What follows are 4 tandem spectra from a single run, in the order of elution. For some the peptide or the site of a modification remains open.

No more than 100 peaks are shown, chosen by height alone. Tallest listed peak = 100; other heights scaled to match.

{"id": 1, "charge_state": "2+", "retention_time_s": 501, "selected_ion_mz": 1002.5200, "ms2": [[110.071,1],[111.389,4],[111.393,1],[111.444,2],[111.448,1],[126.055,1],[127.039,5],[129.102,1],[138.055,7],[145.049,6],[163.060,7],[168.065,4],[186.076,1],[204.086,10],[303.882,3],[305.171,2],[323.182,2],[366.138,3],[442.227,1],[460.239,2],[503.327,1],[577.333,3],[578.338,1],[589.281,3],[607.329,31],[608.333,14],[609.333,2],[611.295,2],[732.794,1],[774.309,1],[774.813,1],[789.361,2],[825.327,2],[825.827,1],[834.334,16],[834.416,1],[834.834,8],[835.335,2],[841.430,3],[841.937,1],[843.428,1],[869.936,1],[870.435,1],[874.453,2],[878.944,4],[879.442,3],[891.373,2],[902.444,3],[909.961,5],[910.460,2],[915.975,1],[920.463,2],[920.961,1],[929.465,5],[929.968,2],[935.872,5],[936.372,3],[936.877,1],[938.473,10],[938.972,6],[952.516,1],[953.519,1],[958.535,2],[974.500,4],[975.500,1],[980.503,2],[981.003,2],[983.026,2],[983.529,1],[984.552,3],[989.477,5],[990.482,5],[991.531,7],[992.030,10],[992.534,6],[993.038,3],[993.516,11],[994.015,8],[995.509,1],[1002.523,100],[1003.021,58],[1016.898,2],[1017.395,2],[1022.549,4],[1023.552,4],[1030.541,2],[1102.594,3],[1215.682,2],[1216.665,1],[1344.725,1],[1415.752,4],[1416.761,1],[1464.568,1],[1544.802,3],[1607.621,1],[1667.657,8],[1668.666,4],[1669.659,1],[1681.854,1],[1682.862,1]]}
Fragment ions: none
Best hit: no confident match

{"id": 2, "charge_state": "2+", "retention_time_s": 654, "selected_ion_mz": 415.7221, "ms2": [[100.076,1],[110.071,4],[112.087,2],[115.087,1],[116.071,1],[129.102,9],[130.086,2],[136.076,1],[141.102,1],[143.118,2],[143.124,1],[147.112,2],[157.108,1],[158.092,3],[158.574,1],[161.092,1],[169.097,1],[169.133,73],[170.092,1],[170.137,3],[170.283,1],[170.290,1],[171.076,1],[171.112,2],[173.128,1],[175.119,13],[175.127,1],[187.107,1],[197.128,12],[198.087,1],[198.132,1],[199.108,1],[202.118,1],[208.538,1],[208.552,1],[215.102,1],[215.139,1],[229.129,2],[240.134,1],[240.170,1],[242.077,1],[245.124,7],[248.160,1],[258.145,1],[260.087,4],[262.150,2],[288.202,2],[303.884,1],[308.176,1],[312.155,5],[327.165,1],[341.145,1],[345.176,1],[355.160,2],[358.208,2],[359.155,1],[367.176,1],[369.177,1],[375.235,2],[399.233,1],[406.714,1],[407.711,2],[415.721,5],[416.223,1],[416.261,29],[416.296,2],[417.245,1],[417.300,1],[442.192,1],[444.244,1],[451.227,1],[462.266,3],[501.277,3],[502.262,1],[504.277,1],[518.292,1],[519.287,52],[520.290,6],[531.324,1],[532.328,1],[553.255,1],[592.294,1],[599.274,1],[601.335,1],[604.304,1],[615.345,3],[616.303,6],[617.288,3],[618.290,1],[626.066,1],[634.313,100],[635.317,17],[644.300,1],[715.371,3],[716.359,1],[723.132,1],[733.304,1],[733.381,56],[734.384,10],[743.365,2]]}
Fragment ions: 175.119 y1, 262.150 y2, 375.235 y3, 462.266 y4, 519.287 y5, 634.313 y6, 733.381 y7, 197.128 b2, 312.155 b3, 369.177 b4, 157.108 y1-H2O, 158.092 y1-NH3, 245.124 y2-NH3, 358.208 y3-NH3, 501.277 y5-H2O, 502.262 y5-NH3, 616.303 y6-H2O, 617.288 y6-NH3, 715.371 y7-H2O, 716.359 y7-NH3, 169.133 a2, 406.714 parent-H2O++, 415.721 parent++, 187.107 int VD-CO, 215.102 int VD, 240.134 int GSI-H2O, 242.077 int DGS-H2O, 258.145 int GSI, 260.087 int DGS, 345.176 int GSIS, 359.155 int VDGS, 112.087 R-NH3 immonium, 170.137 a2 13C, 198.132 b2 13C, 416.223 parent++ 13C, 520.290 y5 13C, 618.290 y6-NH3 13C, 635.317 y6 13C, 734.384 y7 13C
Best hit: PVDGSISR [99%]

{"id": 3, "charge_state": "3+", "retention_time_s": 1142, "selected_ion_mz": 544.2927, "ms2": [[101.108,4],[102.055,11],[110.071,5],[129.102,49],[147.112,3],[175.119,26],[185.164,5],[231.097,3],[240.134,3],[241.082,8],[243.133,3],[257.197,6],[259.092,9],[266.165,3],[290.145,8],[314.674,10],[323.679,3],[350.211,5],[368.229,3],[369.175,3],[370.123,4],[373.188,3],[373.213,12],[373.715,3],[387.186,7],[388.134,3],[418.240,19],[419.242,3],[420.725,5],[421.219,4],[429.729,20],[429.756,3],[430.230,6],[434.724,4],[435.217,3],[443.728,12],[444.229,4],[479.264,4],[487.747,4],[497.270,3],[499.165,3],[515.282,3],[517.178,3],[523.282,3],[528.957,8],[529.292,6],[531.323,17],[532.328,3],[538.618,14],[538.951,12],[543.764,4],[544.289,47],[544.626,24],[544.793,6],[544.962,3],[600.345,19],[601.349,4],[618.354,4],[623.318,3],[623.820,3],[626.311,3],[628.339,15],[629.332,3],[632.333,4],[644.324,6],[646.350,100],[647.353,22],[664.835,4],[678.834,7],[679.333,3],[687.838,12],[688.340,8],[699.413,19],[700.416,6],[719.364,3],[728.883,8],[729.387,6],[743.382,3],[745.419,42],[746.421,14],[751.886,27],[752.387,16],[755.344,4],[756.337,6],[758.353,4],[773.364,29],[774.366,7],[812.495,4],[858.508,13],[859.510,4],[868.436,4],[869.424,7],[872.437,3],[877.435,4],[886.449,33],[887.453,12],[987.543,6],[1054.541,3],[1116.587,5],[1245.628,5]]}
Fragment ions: 147.112 y1, 745.419 y6, 373.213 y6++, 858.508 y7, 429.756 y7++, 987.543 y8, 387.186 b3, 644.324 b6, 773.364 b7, 886.449 b8, 443.728 b8++, 129.102 y1-H2O, 240.134 b2-H2O, 369.175 b3-H2O, 626.311 b6-H2O, 756.337 b7-NH3, 868.436 b8-H2O, 869.424 b8-NH3, 434.724 b8-H2O++, 435.217 b8-NH3++, 102.055 a1, 538.618 parent-NH3+++, 544.289 parent+++, 101.108 K immonium, 373.715 y6++ 13C, 444.229 b8++ 13C, 538.951 parent-NH3+++ 13C, 544.626 parent+++ 13C, 544.962 parent+++ 13C2, 746.421 y6 13C, 774.366 b7 13C, 859.510 y7 13C, 887.453 b8 13C
Best hit: (fo)-TKETVGELQDKLNK [70%]

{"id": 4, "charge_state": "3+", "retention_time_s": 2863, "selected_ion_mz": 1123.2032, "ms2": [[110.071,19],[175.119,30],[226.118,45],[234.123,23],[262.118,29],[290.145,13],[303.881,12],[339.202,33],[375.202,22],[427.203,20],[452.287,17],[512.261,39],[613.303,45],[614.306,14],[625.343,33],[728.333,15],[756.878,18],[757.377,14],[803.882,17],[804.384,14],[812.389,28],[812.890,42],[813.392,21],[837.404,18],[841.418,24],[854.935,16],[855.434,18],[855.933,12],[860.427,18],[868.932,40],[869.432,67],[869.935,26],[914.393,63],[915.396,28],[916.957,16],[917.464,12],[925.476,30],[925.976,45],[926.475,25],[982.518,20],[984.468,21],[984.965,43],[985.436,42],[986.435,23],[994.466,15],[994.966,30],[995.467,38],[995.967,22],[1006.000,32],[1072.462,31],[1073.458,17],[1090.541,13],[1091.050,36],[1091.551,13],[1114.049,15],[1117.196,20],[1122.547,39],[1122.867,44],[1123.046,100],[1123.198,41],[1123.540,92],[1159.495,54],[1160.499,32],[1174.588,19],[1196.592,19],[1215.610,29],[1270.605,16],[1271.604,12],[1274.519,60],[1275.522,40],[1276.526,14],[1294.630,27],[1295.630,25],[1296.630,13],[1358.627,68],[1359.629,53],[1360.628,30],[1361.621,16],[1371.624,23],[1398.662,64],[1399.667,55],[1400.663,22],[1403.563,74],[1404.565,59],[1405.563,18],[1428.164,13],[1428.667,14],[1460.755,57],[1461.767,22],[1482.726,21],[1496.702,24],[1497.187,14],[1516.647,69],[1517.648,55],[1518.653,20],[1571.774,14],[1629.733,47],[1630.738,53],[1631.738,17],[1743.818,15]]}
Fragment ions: 175.119 y1, 290.145 y2, 427.203 y3, 613.303 y5, 728.333 y6, 914.393 y8, 985.436 y9, 1072.462 y10, 1159.495 y11, 1274.519 y12, 1403.563 y13, 1516.647 y14, 1629.733 y15, 984.468 y18++, 262.118 b2, 375.202 b3, 512.261 b4, 625.343 b5, 841.418 b7, 1270.605 b11, 1398.662 b12, 812.389 b14++, 868.932 b15++, 925.476 b16++, 803.882 b14-NH3++, 916.957 b16-NH3++, 234.123 a2, 226.118 int QP, 339.202 int PQI, 452.287 int PQIL, 110.071 H immonium, 614.306 y5 13C, 804.384 b14-NH3++ 13C, 812.890 b14++ 13C, 813.392 b14++ 13C2, 869.432 b15++ 13C, 869.935 b15++ 13C2, 915.396 y8 13C, 917.464 b16-NH3++ 13C, 925.976 b16++ 13C, 926.475 b16++ 13C2, 984.965 y18++ 13C, 986.435 y9 13C, 1073.458 y10 13C, 1160.499 y11 13C, 1271.604 b11 13C, 1275.522 y12 13C, 1276.526 y12 13C2, 1399.667 b12 13C, 1400.663 b12 13C2, 1404.565 y13 13C, 1405.563 y13 13C2, 1517.648 y14 13C, 1518.653 y14 13C2, 1630.738 y15 13C, 1631.738 y15 13C2
Best hit: NFLHLTDKDGEQPQILLEDSSAGEDSVHDR with an M+2 precursor [99%]

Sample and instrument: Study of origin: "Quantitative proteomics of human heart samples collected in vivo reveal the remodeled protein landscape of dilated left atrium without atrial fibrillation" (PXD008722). The sample was obtained from Homo sapiens. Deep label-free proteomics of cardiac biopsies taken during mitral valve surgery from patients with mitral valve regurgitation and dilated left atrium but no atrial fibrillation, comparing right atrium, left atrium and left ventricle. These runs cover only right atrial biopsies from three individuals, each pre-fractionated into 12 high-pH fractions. Experimental condition: material: right atrium biopsy; clinical group: mitral valve regurgitation; fraction: 2. Digestion of the proteins employed trypsin. Mass spectrometer Q Exactive, fragmentation HCD.